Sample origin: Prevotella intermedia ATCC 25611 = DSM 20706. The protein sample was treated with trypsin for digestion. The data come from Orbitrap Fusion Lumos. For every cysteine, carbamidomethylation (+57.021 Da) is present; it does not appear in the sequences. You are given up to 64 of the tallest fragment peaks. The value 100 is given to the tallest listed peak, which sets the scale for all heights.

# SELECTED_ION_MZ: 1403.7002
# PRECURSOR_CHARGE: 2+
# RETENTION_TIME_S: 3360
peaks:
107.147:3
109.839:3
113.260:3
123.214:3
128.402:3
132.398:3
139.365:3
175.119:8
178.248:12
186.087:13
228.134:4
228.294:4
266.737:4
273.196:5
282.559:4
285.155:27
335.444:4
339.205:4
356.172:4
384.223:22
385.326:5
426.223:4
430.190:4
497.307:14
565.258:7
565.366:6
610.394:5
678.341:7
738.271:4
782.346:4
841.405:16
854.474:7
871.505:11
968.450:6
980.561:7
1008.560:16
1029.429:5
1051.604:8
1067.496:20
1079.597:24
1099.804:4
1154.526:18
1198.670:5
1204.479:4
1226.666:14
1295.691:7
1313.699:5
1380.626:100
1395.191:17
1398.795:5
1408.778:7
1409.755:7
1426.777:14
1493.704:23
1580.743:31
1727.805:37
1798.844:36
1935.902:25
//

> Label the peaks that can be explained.
175.119 y1+ +R
565.258 y4+ +MQM
678.341 y5+ +I
841.405 y6+ +Y
1067.496 y8+ +PE
1154.526 y9+ +S
1380.626 y11+ +PE
1493.704 y12+ +L
1580.743 y13+ +S
1727.805 y14+ +F
1798.844 y15+ +A
1935.902 y16+ +H
968.450 y16++
186.087 b2+ +GQ
285.155 b3+ +V
384.223 b4+ +V
497.307 b5+ +L
610.394 b6+ +L
871.505 b8+ +NF
1008.560 b9+ +H
1079.597 b10+ +A
1226.666 b11+ +F
1313.699 b12+ +S
1426.777 b13+ +L
854.474 b8-NH3+
1295.691 b12-H2O+
1408.778 b13-H2O+
1409.755 b13-NH3+
980.561 a9+
1051.604 a10+
1198.670 a11+
1395.191 prec-NH3++
228.134 int(QV)
356.172 int(FHA)

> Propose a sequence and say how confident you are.
* GQVVLLNFHAFSLPESPEYIMQMR: 0.99